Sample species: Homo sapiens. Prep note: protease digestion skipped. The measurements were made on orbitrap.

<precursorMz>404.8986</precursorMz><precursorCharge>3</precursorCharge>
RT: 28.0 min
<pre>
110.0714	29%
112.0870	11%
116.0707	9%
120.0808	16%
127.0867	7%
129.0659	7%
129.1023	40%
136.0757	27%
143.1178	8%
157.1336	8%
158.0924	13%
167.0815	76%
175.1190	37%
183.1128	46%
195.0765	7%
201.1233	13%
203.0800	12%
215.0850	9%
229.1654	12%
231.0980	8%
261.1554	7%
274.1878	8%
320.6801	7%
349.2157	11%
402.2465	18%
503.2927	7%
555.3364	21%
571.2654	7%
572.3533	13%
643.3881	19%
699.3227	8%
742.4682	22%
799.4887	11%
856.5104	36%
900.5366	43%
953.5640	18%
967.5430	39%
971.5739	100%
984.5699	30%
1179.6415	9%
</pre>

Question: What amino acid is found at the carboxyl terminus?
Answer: Arginine, R.

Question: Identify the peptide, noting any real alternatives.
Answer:
- EVQNAVQRLR, 0.99

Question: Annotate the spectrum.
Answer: 175.1190 = y1, 742.4682 = y6, 856.5104 = y7, 984.5699 = y8, 158.0924 = y1-NH3, 555.3364 = y4-NH3, 967.5430 = y8-NH3, 201.1233 = a2, 112.0870 = Imm-R-NH3

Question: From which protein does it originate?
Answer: Collagen alpha-3(VI) chain (COL6A3, P12111), residues 1294 to 1303.

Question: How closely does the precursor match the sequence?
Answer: Error +0.4 ppm vs. calculated m/z 404.8984.

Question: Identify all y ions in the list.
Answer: y1, y6, y7 and y8.